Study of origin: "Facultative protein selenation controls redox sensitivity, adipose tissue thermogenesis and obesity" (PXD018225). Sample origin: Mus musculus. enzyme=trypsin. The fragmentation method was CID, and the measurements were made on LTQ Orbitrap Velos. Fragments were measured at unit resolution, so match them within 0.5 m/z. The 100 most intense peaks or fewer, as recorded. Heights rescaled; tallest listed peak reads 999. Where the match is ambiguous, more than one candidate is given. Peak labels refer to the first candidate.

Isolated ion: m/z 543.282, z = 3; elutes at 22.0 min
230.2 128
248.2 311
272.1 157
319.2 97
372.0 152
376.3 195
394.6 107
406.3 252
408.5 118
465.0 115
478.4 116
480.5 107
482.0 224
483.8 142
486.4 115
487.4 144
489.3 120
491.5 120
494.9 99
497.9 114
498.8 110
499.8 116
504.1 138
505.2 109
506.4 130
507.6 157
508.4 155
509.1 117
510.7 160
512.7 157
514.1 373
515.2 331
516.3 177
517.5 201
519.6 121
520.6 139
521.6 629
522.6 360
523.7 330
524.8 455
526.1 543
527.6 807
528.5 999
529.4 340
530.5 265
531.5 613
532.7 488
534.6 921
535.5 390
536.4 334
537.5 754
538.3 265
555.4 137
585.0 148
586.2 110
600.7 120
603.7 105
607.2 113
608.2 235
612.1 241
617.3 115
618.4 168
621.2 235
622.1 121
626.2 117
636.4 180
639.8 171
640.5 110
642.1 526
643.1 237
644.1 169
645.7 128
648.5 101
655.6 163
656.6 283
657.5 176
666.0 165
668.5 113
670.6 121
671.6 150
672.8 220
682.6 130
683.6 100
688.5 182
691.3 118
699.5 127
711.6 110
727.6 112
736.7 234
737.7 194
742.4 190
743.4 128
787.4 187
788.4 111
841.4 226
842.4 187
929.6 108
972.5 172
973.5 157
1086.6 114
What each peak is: {"534.6": "b7-H2O(2+)", "537.5": "precursor-H2O(3+)", "406.3": "y4", "612.1": "b8(2+)", "841.4": "b5", "742.4": "b4", "787.4": "y7", "972.5": "b6", "655.6": "b9(2+)", "671.6": "y11(2+)", "486.4": "a3", "727.6": "b11(2+)", "788.4": "y7 iso1", "394.6": "y7(2+)", "319.2": "y3"}
Ranking:
#1 (tmt)-GQVC(nem)VMIHSGSR (secure)
Chemical formula: C65[13C]4H115N20[15N]O20S2; Theoretical neutral mass: 1626.8173 Da; Explained intensity: 17%; Backbone bonds with an ion: 7 of 11; Protein's organism: Mus musculus; Observed mass: 1626.824 Da